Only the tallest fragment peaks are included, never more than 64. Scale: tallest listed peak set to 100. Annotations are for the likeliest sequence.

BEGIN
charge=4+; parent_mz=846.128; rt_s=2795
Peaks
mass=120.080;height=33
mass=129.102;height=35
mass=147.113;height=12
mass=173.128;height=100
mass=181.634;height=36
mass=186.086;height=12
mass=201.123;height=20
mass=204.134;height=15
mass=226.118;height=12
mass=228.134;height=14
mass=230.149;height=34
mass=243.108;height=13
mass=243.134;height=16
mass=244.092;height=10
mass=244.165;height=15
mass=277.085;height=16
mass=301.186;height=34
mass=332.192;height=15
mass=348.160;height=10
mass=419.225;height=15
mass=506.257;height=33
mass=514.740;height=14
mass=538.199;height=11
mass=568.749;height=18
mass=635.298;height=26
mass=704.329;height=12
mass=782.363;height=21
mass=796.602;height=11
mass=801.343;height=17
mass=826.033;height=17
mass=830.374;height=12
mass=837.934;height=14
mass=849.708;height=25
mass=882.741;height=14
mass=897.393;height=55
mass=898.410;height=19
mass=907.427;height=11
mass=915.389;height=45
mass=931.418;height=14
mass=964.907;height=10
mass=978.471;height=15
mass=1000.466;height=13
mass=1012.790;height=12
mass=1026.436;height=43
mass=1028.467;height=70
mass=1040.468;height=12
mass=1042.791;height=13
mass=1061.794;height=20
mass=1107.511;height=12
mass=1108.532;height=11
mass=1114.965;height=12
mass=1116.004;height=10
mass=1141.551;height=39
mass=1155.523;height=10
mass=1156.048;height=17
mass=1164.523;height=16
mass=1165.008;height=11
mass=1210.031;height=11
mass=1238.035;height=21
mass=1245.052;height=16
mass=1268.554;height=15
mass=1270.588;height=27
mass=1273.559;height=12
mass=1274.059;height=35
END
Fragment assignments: 173.128 (a2+) | 129.102 (y1-H2O+) | 301.186 (y3+) | 120.080 (imm. F) | 1238.035 (b21++) | 201.123 (b2+) | 244.165 (y2+) | 978.471 (y9+) | 704.329 (y12++) | 147.113 (y1+) | 1107.511 (y10+) | 538.199 (internal-M[Oxidation]ENF) | 907.427 (y8+) | 348.160 (b3+)
Assignment: TVM[Oxidation]ENFVAFVDKC[Carbamidomethyl]C[Carbamidomethyl]AADD[Carbamidomethyl]KEAC[Carbamidomethyl]FAVEGPK
Est. probability: 0.15
Lower-ranked matches: TVM[Oxidation]ENFVAFVDKC[Carbamidomethyl]C[Carbamidomethyl]AADDKE[Carbamidomethyl]AC[Carbamidomethyl]FAVEGPK [0.05]; TVM[Oxidation]ENFVAFVDKC[Carbamidomethyl]C[Carbamidomethyl]AADDK[Carbamidomethyl]EAC[Carbamidomethyl]FAVEGPK [0.05]; another sequence or form [0.75]
Localization is not certain.
Measured neutral mass: 3380.483 Da

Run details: Species: Mus musculus. Enzymatic digestion was performed using trypsin. Spectra from Orbitrap Eclipse, fragmentation method HCD.